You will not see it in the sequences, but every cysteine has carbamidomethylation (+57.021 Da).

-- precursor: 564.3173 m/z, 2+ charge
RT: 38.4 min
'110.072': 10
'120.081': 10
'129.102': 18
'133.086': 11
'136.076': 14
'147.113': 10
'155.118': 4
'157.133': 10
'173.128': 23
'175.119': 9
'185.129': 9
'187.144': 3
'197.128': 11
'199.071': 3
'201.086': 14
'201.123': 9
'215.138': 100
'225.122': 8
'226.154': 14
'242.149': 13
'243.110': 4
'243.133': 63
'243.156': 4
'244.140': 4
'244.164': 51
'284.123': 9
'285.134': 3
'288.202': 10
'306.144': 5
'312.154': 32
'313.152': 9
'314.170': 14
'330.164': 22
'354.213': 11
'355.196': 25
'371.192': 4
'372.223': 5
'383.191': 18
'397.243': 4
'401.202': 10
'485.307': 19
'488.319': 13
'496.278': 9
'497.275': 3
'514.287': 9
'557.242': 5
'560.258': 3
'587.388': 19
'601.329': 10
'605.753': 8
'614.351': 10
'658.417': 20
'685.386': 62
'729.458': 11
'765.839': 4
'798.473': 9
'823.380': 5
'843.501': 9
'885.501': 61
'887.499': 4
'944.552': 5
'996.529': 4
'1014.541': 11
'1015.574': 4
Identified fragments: 147.113 [y(1)]; 244.164 [y(2)]; 372.223 [y(3)]; 485.307 [y(4)]; 614.351 [y(5)]; 685.386 [y(6)]; 798.473 [y(7)]; 885.501 [y(8)]; 1014.541 [y(9)]; 243.133 [b(2)]; 330.164 [b(3)]; 514.287 [b(5)]; 129.102 [y(1)-H2O]; 226.154 [y(2)-H2O]; 354.213 [y(3)-H2O]; 355.196 [y(3)-NH3]; 996.529 [y(9)-H2O]; 225.122 [b(2)-H2O]; 312.154 [b(3)-H2O]; 496.278 [b(5)-H2O]; 215.138 [a(2)]; 157.133 [internal-IA-CO]; 173.128 [internal-SI-CO]; 185.129 [internal-IA]; 201.086 [internal-AE]; 201.123 [internal-SI]; 242.149 [internal-LQ]; 314.170 [internal-IAE]; 371.192 [internal-ELQ]; 401.202 [internal-ESIA]
Proposed peptides: {"IESIAELQPK": 0.99}
Modifications: none; Elemental formula: C50H86N12O17; Mass error: -3.0 ppm; Share of listed intensity explained: 71%; Bonds covered: 9 of 9; Protein: SLIT and NTRK-like protein 5 (SLITRK5, O94991); Location: 398-407; Taxon: Homo sapiens

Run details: The sample originates from Homo sapiens. Proteins were subjected to digestion with trypsin. The data were collected using HCD fragmentation.